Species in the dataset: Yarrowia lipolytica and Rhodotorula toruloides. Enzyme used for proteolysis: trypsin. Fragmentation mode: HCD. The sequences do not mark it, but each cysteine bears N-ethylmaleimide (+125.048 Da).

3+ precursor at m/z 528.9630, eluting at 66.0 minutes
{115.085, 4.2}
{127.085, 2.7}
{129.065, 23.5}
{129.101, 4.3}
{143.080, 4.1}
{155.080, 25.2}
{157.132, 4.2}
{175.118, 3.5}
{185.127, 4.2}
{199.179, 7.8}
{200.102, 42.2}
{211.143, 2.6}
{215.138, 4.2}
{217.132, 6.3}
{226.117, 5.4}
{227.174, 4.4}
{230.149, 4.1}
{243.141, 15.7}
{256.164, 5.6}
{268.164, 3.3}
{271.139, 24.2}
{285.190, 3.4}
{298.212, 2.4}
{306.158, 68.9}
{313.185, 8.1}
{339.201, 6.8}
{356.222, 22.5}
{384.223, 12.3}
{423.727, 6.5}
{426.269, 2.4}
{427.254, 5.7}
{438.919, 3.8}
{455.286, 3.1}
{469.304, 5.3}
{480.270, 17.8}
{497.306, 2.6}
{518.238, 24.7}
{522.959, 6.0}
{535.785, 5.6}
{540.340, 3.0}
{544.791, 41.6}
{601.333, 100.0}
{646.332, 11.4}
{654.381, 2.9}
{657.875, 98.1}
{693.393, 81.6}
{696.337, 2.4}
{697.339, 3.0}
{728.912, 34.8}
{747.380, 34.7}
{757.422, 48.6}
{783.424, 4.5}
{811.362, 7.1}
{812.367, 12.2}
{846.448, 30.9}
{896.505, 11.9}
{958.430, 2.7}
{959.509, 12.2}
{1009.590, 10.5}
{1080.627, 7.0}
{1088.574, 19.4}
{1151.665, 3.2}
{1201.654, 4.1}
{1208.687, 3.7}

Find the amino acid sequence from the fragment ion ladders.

Precursor neutral mass is 1583.867 Da (m/z 528.9630, charge state 3+).

In the y series, reading runs from the C-terminus and begins at water plus a proton (19.018):
y1 175.118: +156.100 = R
y2 306.158: +131.040 = M
y4 518.238: +212.080 = tentatively D + P, order unknown
y5 646.332: +128.094 = K
y6 747.380: +101.048 = T
y7 846.448: +99.068 = V
y9 1088.574: +242.126 = tentatively E + L/I, or K + N, order unknown
y10 1201.654: +113.080 = L/I
The whole peptide (MH+) lies 383.22 above the last y ion, matching a gap, not read here

The b-ion series, read from the N-terminus, with a start of 1.007 (one proton):
b? 129.065: +128.058 = tentatively Q, or A + G, order unknown
b? 200.102: +71.037 = A
b? 271.139: +71.037 = A
b? 384.223: +113.084 = L/I
b? 497.306: +113.083 = L/I

So far the sequence reads [gap 128.058]AALL[gap 242.126]VTK[gap 212.080]MR, with masses in place of the unread parts. Mass does not tell L from I, so L stands for either.

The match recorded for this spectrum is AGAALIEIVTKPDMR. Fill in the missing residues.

128.058 Da is AG, whose residues add up to 128.059.
242.126 Da is EI, whose residues add up to 242.127.
212.080 Da is PD, whose residues add up to 212.080.
Whole peptide: calculated 1583.871 Da, measured 1583.867.

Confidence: 99%
Peak labels:
601.333 → y10²⁺
657.875 → y11²⁺
693.393 → y12²⁺
306.158 → y2
757.422 → y14²⁺
200.102 → b3
544.791 → y9²⁺
728.912 → y13²⁺
747.380 → y6
846.448 → y7
518.238 → y4
271.139 → b4
129.065 → b2
1088.574 → y9
480.270 → y8²⁺
384.223 → b5
646.332 → y5
313.185 → internal-GAAL
199.179 → internal-LI-CO
423.727 → y7²⁺
522.959 → parent-H2O³⁺
427.254 → internal-ALIE
256.164 → internal-AAL
535.785 → y9-H2O²⁺
469.304 → internal-LIEI
227.174 → internal-LI
185.127 → internal-AL
157.132 → internal-AL-CO
115.085 → internal-AA-CO
143.080 → internal-AA
230.149 → internal-TK
1201.654 → y10
175.118 → y1
455.286 → internal-IEIV
497.306 → b6
298.212 → internal-ALI
426.269 → internal-VTKP